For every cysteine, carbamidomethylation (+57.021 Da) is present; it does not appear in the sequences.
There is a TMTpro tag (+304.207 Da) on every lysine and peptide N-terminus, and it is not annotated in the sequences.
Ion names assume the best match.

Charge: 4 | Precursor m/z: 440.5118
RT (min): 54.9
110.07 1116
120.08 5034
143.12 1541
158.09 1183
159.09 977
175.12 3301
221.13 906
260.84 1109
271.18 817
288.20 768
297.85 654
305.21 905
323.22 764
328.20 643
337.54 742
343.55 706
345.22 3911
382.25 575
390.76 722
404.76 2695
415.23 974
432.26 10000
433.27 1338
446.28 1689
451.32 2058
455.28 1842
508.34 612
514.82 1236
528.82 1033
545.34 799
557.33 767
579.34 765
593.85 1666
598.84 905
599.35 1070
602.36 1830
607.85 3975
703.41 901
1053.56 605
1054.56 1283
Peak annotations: y1 +R (175.12); y2 +L (288.20); y3 +G (345.22); y4 +S (432.26); y5 +L (545.34); y6 +G (602.36); y7 +T (703.41); b4^2+ (404.76); b5^2+ +T (455.28); b6^2+ +F (528.82); b7^2+ +T (579.34); b8^2+ +G (607.85); y1-NH3 (158.09); y2-NH3 (271.18); y3-NH3 (328.20); y4-NH3 (415.23); b5-H2O^2+ (446.28); b8-H2O^2+ (598.84); immonium H (110.07); immonium F (120.08); intact tag (305.21); b8-H2O^2+ M+1 (599.35)
Plausible peptides:
- IRPHTFTGLSGLR 0.99
Modified residues: only the fixed ones
Elemental formula: C73[13C]7H132N22[15N]2O20
Calculated mass: 1758.0225 Da
Mass error: -2.5 ppm
Cleavages seen: 9 of 12
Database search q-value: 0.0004
From protein: Insulin-like growth factor-binding protein complex acid labile subunit (IGFALS, P35858)
Protein positions: 401-413
Measured neutral mass: 1758.018 Da

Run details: The specimen is from Homo sapiens. The enzyme used for digestion was trypsin. Fragmentation was carried out by HCD, with Orbitrap Exploris 480 as the instrument.